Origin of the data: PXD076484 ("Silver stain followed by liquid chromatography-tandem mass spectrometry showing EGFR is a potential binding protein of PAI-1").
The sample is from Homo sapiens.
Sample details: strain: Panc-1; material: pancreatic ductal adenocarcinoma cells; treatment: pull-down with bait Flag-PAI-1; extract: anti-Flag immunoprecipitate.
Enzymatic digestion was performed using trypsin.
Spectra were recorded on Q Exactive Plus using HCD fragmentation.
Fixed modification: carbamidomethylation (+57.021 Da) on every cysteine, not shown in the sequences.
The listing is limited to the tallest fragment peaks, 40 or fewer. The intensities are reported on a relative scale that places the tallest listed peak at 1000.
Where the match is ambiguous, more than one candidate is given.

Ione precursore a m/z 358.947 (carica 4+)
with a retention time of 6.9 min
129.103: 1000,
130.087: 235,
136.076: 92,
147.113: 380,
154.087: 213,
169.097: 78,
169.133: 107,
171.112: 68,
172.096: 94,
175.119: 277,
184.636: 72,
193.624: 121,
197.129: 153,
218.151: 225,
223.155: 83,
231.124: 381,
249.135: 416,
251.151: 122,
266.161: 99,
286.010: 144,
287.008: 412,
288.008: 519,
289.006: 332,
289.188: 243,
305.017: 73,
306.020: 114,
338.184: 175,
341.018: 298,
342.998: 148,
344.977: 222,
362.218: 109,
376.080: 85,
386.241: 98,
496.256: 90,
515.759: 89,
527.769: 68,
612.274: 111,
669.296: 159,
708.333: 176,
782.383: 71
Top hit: KHLPDRQDGPAAK
How sure: 99%
Mods: none; Matched intensity: 42%; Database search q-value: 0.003; Protein: G-patch domain and KOW motifs-containing protein (GPKOW, Q92917); Protein positions: 334-346; Organism: Homo sapiens; Precursor neutral mass: 1431.759 Da; Stretches of unproven order: K1-H2, P4-G9
Ion assignments: 147.113 y1, 218.151 y2, 289.188 y3, 386.241 y4, 193.624 y4^2+, 527.769 y10^2+, 266.161 b2, 129.103 y1-H2O, 130.087 y1-NH3, 249.135 b2-NH3, 362.218 b3-NH3, 515.759 b9-NH3^2+, 612.274 internal PDRQD, 669.296 internal PDRQDG